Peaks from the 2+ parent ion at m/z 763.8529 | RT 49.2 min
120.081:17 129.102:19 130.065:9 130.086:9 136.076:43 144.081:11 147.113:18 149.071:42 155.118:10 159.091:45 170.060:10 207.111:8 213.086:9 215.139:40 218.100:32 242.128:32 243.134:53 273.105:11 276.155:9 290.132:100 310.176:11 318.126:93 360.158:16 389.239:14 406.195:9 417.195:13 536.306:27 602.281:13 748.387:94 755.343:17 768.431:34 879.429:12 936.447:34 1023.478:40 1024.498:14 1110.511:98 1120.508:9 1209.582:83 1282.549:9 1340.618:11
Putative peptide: WMVSSGMPDFLEK
Confidence in the match: confident, 99%
Mods: none | Chemical formula: C69H103N15O20S2 | Monoisotopic mass: 1525.6945 Da | Matched intensity: 75% | Source protein: StAR-related lipid transfer protein 7, mitochondrial (STARD7, Q9NQZ5) | Protein positions: 305-317 | Organism: Homo sapiens | Residues the ladder does not order: P8-D9
Marked peaks:
147.113  y1
276.155  y2
389.239  y3
536.306  y4
748.387  y6
879.429  y7
936.447  y8
1023.478  y9
1110.511  y10
1209.582  y11
1340.618  y12
318.126  b2
417.195  b3
129.102  y1-H2O
130.086  y1-NH3
290.132  a2
755.343  prec-NH3 2+
213.086  PD internal
215.139  LE-CO internal
243.134  LE internal
360.158  PDF internal
602.281  PDFLE internal
120.081  Imm-F
159.091  Imm-W

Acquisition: Source organism: Homo sapiens. Fragmentation | HCD.